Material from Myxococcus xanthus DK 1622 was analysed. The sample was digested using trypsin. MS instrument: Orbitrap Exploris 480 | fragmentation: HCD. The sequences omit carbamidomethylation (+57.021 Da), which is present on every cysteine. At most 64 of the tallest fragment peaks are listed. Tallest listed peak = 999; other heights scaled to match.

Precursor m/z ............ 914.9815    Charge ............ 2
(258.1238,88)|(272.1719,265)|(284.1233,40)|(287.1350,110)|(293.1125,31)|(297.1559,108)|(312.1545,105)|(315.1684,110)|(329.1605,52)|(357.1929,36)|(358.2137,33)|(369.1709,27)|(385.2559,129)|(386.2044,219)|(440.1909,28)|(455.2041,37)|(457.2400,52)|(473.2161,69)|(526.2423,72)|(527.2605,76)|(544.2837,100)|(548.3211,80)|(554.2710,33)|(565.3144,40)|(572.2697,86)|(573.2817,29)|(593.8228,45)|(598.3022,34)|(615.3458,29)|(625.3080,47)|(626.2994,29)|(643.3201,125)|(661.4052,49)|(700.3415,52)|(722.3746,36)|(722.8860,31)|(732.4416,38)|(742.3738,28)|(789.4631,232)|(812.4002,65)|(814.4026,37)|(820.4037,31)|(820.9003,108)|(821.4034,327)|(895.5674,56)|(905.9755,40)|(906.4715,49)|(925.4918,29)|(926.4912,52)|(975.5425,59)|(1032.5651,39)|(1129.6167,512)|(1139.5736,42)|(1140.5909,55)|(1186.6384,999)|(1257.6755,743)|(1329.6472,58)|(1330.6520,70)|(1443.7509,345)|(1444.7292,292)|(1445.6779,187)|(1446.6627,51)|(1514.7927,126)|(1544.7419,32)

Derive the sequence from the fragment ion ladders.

The precursor is at m/z 914.9815, its charge is 2+, and its neutral mass is 1827.948 Da.

Start at 19.018 (water plus a proton) and follow the y series from the C-terminus:
y2 272.1719: +253.1541 = possibly P + R
y3 385.2559: +113.0840 = L/I
y4 548.3211: +163.0652 = Y
y5 661.4052: +113.0841 = L/I
y6 732.4416: +71.0364 = A
y7 789.4631: +57.0215 = G
y8 975.5425: +186.0794 = W
y9 1032.5651: +57.0226 = G
y10 1129.6167: +97.0516 = P
y11 1186.6384: +57.0217 = G
y12 1257.6755: +71.0371 = A
y13 1443.7509: +186.0754 = W
y14 1514.7927: +71.0418 = A
Last y ion to whole peptide (MH+): 314.16 = possibly K + W

In the b series, reading runs from the N-terminus and begins at a proton (1.007):
b ion 315.1684: +314.1611 = possibly K + W
b ion 386.2044: +71.0360 = A
b ion 643.3201: +257.1157 = possibly A + W, or E + Q
b ion 700.3415: +57.0214 = G

So far the sequence reads [314.1611]AWAGPGWGALYL[253.1541], with masses in place of the unread parts. I and L are not distinguished.

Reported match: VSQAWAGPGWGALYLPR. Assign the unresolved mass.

VSQ accounts for the 314.1611 gap (calc. 314.159).
PR accounts for the 253.1541 gap (calc. 253.154).
Peptide mass: 1827.942 Da (calculated).

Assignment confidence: 99%
Fragment annotation: 1186.6384 (y11), 1257.6755 (y12), 1129.6167 (y10), 1443.7509 (y13), 272.1719 (y2), 789.4631 (y7), 386.2044 (b4), 385.2559 (y3), 1514.7927 (y14), 643.3201 (b6), 287.1350 (internal SQA), 315.1684 (b3), 297.1559 (b3-H2O), 258.1238 (internal AW), 548.3211 (y4), 473.2161 (internal SQAW), 975.5425 (y8), 700.3415 (b7), 329.1605 (internal AWA), 906.4715 (precursor-NH3^2), 661.4052 (y5), 625.3080 (b6-H2O), 593.8228 (y11^2), 905.9755 (precursor-H2O^2), 565.3144 (y10^2), 1032.5651 (y9), 732.4416 (y6), 722.3746 (y13^2), 554.2710 (b5-H2O), 626.2994 (b6-NH3)